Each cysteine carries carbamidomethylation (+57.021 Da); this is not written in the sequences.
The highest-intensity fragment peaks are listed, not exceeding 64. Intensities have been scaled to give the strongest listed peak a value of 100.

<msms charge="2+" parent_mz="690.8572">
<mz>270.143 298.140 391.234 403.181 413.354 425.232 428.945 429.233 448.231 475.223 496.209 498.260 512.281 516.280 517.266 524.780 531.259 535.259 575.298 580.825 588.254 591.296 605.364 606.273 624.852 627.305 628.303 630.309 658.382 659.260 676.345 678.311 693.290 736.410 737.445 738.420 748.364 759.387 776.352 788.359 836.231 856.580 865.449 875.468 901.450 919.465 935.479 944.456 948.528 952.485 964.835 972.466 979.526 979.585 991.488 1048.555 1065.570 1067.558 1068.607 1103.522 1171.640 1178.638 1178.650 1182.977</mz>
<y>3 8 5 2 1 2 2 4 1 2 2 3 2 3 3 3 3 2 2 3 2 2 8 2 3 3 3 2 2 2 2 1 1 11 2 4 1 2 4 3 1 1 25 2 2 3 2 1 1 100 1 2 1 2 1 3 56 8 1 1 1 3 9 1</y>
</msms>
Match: DSILSEMK(+86.04)MLK, probability 90%
Formula: C59H105N13O20S2
Backbone bonds with an ion: 7 of 10
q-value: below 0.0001
Source protein: Structural maintenance of chromosomes protein 3 (Smc3, Q9CW03)
Location: 733-743
Neutral mass: 1379.700 Da
Labelled peaks:
mz,ion
391.234,y3+
605.364,y4+
736.410,y5+
865.449,y6+
952.485,y7+
1065.570,y8+
1178.650,y9+
429.233,b4+
776.352,b7+
1048.555,y8-NH3+
524.780,y8-NH3++
580.825,y9-H2O++
298.140,b3-H2O+
498.260,b5-H2O+
627.305,b6-H2O+
972.466,b8-H2O+
1103.522,b9-H2O+
475.223,internal-EMK(+86.04)

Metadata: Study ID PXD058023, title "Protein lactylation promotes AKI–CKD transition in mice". This one is from Mus musculus. Experimental condition: material: kidney. Protein cleavage by trypsin. For these measurements the instrument was timsTOF Pro. Multiply charged fragments may be listed at their singly charged m/z, since the data were charge-deconvoluted.